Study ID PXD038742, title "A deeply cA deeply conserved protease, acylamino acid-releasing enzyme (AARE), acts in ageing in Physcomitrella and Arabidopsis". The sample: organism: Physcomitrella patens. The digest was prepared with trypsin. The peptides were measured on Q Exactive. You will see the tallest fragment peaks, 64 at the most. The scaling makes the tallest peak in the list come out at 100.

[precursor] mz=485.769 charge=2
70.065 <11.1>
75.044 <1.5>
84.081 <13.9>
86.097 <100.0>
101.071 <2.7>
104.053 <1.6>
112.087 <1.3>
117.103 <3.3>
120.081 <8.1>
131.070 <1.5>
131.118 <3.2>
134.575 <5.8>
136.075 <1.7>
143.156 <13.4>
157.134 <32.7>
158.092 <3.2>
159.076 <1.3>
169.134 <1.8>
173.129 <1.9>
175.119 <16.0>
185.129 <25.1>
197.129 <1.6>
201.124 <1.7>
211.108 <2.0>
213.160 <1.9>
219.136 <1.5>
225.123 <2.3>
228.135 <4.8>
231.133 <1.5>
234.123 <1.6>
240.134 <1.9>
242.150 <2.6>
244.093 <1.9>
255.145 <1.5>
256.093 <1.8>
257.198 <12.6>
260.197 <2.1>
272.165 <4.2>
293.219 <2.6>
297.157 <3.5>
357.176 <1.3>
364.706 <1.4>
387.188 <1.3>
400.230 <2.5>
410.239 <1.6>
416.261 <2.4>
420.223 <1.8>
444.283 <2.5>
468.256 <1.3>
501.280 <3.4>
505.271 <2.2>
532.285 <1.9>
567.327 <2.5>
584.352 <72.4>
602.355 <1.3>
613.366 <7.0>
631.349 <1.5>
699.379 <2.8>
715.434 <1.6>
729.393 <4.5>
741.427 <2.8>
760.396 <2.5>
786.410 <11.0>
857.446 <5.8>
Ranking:
* IQDLTGAPR (0.95)
Matched intensity: 37%
Cleavages seen: 7 of 8
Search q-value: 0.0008
Explained peaks: 70.065 [P immonium], 86.097 [L/I immonium], 101.071 [Q immonium], 112.087 [R-NH3 immonium], 158.092 [y1-NH3], 175.119 [y1], 225.123 [b2-NH3], 242.150 [b2], 255.145 [y2-NH3], 357.176 [b3], 387.188 [int(DLTG)], 400.230 [y4], 420.223 [y8-H2O++], 501.280 [y5], 699.379 [b7], 729.393 [y7], 857.446 [y8]